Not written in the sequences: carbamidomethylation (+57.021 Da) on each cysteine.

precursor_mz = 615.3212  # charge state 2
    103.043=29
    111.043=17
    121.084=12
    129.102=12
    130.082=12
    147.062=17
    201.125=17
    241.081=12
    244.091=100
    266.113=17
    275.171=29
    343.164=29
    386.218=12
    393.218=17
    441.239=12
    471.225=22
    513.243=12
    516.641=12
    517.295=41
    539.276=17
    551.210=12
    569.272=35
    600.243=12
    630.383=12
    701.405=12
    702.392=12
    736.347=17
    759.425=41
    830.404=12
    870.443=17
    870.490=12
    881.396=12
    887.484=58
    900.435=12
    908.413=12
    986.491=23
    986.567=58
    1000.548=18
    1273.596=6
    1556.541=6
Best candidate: DQVQEILEGAK (confidence 99%)
Modified residues: none; Elemental formula: C52H88N14O20; Precursor mass error: -1.7 ppm; Bond coverage: 6 of 10; Measured neutral mass: 1228.628 Da; Residues whose order the peaks leave open: D1-Q2, L7-E8, G9-K11
Labelled peaks: y1-H2O at 129.10, y2-NH3 at 201.13, b2 at 244.09, y3 at 275.17, b3 at 343.16, b4 at 471.23, y5 at 517.30, y6 at 630.38, y7 at 759.43, y8-NH3 at 870.44, y8 at 887.48, y9 at 986.57

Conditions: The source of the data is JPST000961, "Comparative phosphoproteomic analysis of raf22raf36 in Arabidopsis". The sample was sourced from Arabidopsis thaliana. Phosphopeptide-enriched protein digests from Arabidopsis plants analysed by LC-MS/MS on a TripleTOF 5600. The digesting enzyme was trypsin. Analysis was carried out on TripleTOF 5600.